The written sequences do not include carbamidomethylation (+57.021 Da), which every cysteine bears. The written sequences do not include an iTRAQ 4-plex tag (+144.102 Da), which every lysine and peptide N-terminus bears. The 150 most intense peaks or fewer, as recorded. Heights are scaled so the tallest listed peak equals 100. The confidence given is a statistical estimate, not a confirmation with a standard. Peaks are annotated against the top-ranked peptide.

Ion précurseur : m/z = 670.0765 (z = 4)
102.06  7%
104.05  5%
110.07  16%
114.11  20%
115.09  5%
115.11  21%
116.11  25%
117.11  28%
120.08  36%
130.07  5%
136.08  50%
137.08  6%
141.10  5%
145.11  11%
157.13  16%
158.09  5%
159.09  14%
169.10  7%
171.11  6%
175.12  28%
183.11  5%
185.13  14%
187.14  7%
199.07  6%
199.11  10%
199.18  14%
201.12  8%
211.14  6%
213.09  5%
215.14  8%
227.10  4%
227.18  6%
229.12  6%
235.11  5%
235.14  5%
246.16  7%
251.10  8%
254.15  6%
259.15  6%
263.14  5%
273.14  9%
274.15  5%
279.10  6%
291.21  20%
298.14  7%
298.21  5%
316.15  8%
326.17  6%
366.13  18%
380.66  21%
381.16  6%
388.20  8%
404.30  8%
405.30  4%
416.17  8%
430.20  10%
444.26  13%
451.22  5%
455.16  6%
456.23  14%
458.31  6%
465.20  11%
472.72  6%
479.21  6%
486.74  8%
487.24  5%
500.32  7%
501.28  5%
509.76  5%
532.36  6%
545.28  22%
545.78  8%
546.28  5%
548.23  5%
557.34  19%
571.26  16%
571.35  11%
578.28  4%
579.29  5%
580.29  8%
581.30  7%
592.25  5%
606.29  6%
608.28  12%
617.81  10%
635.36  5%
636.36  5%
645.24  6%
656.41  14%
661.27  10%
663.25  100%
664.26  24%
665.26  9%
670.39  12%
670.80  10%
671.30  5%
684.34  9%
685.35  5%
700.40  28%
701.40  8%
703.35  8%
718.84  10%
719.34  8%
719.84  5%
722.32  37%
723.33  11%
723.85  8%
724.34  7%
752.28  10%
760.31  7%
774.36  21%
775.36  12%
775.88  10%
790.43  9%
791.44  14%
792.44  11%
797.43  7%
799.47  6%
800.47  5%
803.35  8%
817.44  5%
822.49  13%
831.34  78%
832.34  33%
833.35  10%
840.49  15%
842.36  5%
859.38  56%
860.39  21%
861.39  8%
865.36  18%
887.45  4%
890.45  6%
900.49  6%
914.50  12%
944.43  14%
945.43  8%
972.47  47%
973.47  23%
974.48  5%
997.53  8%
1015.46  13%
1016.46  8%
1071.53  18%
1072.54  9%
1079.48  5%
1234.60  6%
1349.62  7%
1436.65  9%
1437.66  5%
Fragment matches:
175.12  y1
608.28  y5
722.32  y6
859.38  y7
430.20  y7 2+
972.47  y8
486.74  y8 2+
1071.53  y9
1234.60  y10
617.81  y10 2+
1349.62  y11
1436.65  y12
718.84  y12 2+
259.15  b1
388.20  b2
548.23  b3
663.25  b4
760.31  b5
831.34  b6
944.43  b7
1015.46  b8
158.09  y1-NH3
842.36  y7-NH3
645.24  b4-H2O
803.35  a6
141.10  internal PA-CO
157.13  internal AL-CO
169.10  internal PA
183.11  internal LS-H2O
185.13  internal AL
199.18  internal LL-CO
201.12  internal LS
213.09  internal DP
227.18  internal LL
235.14  internal YV-CO
251.10  internal DY-CO
263.14  internal YV
279.10  internal DY
298.14  internal LSD-H2O
298.21  internal LAL
316.15  internal LSD
366.13  internal SDY
465.20  internal SDYV
479.21  internal LSDY
102.06  Imm-E
104.05  Imm-M
110.07  Imm-H
136.08  Imm-Y
145.11  intact tag
114.11  reporter
115.11  reporter
116.11  reporter
117.11  reporter
137.08  Imm-Y isotope
487.24  y8 2+ isotope
664.26  b4 isotope
665.26  b4 2nd isotope
719.34  y12 2+ isotope
719.84  y12 2+ 2nd isotope
723.33  y6 isotope
832.34  b6 isotope
833.35  b6 2nd isotope
860.39  y7 isotope
861.39  y7 2nd isotope
945.43  b7 isotope
973.47  y8 isotope
974.48  y8 2nd isotope
1016.46  b8 isotope
1072.54  y9 isotope
1437.66  y12 isotope
Possible identities:
#1 NECDPALALLSDYVLHNSNTMR - 99%
Modifications: only the fixed ones; Molecular formula: C110[13C]3H181N32[15N]O38S2; Calculated monoisotopic mass: 2676.2758 Da; From protein: 26S proteasome non-ATPase regulatory subunit 2 (Psmd2, Q8VDM4); Residues: 457-478; Residues the ladder does not order: S18-M21

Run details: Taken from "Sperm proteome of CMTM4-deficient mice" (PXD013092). Taxon: Mus musculus. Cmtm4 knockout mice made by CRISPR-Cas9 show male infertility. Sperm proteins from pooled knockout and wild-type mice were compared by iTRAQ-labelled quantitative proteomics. Experimental condition: material: sperm; itraq mix: Cmtm4 knockout and wild type. Digestion protease: trypsin. The data come from Q Exactive.